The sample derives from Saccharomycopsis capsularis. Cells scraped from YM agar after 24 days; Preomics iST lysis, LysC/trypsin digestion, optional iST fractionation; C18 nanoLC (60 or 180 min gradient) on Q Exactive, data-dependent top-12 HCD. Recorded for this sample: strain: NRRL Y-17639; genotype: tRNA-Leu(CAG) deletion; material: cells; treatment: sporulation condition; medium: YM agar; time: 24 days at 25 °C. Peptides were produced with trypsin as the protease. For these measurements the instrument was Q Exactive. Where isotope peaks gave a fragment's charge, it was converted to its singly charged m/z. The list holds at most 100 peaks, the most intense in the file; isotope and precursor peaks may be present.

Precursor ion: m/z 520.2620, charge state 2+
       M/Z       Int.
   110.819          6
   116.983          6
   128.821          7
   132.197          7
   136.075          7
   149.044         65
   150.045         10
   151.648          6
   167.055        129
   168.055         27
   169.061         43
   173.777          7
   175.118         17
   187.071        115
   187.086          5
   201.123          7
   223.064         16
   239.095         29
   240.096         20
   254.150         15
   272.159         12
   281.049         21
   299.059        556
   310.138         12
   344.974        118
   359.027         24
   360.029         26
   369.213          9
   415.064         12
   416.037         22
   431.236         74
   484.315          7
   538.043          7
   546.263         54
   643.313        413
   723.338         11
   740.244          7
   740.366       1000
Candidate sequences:
- EGIPPDQQR, probability 0.95
Formula: C43H70N14O16; Calculated mass: 1038.5094 Da; Mass error: +0.0 ppm; Explained intensity: 60%; Bond coverage: 6 of 8; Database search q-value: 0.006
Fragment annotation:
y6	740.37
y5	643.31
b2	187.07
y3	431.24
y4	546.26
b2-H2O	169.06
y1	175.12
int. PPD	310.14
a3	272.16
y6-NH3	723.34